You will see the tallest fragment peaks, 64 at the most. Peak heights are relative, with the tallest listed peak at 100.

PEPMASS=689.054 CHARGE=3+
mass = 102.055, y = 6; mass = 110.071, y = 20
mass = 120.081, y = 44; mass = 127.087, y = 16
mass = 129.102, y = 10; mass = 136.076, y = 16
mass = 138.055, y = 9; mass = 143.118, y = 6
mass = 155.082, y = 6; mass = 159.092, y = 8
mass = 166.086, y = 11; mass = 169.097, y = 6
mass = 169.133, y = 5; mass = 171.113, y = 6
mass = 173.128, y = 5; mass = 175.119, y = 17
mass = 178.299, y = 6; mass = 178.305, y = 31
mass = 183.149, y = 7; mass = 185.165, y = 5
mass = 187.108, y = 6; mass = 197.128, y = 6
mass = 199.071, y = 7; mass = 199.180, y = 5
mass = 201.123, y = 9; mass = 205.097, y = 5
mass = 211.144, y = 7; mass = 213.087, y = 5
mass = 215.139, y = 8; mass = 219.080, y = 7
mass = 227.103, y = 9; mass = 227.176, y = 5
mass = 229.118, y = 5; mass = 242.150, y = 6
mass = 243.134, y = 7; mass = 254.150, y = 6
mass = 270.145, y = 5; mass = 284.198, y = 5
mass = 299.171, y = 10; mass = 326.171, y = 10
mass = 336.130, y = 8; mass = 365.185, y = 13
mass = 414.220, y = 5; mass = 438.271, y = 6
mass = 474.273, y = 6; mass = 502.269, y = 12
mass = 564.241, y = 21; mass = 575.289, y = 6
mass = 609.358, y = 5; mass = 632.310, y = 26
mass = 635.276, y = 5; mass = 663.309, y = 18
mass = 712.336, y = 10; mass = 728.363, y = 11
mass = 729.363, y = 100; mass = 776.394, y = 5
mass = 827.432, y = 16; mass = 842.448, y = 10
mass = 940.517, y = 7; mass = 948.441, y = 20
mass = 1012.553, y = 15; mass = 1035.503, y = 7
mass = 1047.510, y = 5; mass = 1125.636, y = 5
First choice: AM[Oxidation]LGLPEVLLGLLPGGGGTQR
Chance of being right: 99%
Competing matches: none
Modifications: oxidation on M2; Elemental formula: C91H157N25O27S; Source protein: Trifunctional enzyme subunit alpha, mitochondrial (O3P69_019337, A0AAW0SVH0); Species: Scylla paramamosain; Stretches of unproven order: A1-M2, L3-L5, P6-E7, G11-L12, G16-Q20
Peaks accounted for:
mass = 102.055, y = 6, id = immonium E; mass = 110.071, y = 20, id = ?
mass = 120.081, y = 44, id = ?; mass = 127.087, y = 16, id = ?
mass = 129.102, y = 10, id = ?; mass = 136.076, y = 16, id = ?
mass = 138.055, y = 9, id = ?; mass = 143.118, y = 6, id = ?
mass = 155.082, y = 6, id = b(2)-CH4SO+; mass = 159.092, y = 8, id = ?
mass = 166.086, y = 11, id = ?; mass = 169.097, y = 6, id = ?
mass = 169.133, y = 5, id = ?; mass = 171.113, y = 6, id = ?
mass = 173.128, y = 5, id = ?; mass = 175.119, y = 17, id = y(1)+
mass = 178.299, y = 6, id = ?; mass = 178.305, y = 31, id = ?
mass = 183.149, y = 7, id = ?; mass = 185.165, y = 5, id = ?
mass = 187.108, y = 6, id = ?; mass = 197.128, y = 6, id = ?
mass = 199.071, y = 7, id = ?; mass = 199.180, y = 5, id = ?
mass = 201.123, y = 9, id = ?; mass = 205.097, y = 5, id = ?
mass = 211.144, y = 7, id = ?; mass = 213.087, y = 5, id = ?
mass = 215.139, y = 8, id = ?; mass = 219.080, y = 7, id = b(2)+
mass = 227.103, y = 9, id = ?; mass = 227.176, y = 5, id = ?
mass = 229.118, y = 5, id = ?; mass = 242.150, y = 6, id = ?
mass = 243.134, y = 7, id = ?; mass = 254.150, y = 6, id = ?
mass = 270.145, y = 5, id = ?; mass = 284.198, y = 5, id = int(LGL)
mass = 299.171, y = 10, id = ?; mass = 326.171, y = 10, id = int(PEV)
mass = 336.130, y = 8, id = ?; mass = 365.185, y = 13, id = y(8)++
mass = 414.220, y = 5, id = ?; mass = 438.271, y = 6, id = b(5)-CH4SO+
mass = 474.273, y = 6, id = a(5)+; mass = 502.269, y = 12, id = b(5)+
mass = 564.241, y = 21, id = ?; mass = 575.289, y = 6, id = y(6)+
mass = 609.358, y = 5, id = int(PEVLLG); mass = 632.310, y = 26, id = y(7)+
mass = 635.276, y = 5, id = ?; mass = 663.309, y = 18, id = ?
mass = 712.336, y = 10, id = y(8)-NH3+; mass = 728.363, y = 11, id = b(7)+
mass = 729.363, y = 100, id = y(8)+; mass = 776.394, y = 5, id = ?
mass = 827.432, y = 16, id = b(8)+; mass = 842.448, y = 10, id = y(9)+
mass = 940.517, y = 7, id = b(9)+; mass = 948.441, y = 20, id = ?
mass = 1012.553, y = 15, id = y(11)+; mass = 1035.503, y = 7, id = ?
mass = 1047.510, y = 5, id = ?; mass = 1125.636, y = 5, id = y(12)+

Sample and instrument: Sample organism: Scylla paramamosain. Gill proteins extracted with 8 M urea and sonication, cleaned up, separated by SDS-PAGE in five fractions, in-gel trypsin digestion, fractions pooled; C18 nanoLC with 194 min gradient on Orbitrap Fusion Lumos, DDA HCD; MaxQuant LFQ. The digest was prepared with trypsin. For these measurements the instrument was Orbitrap Fusion Lumos and fragmentation was done by HCD.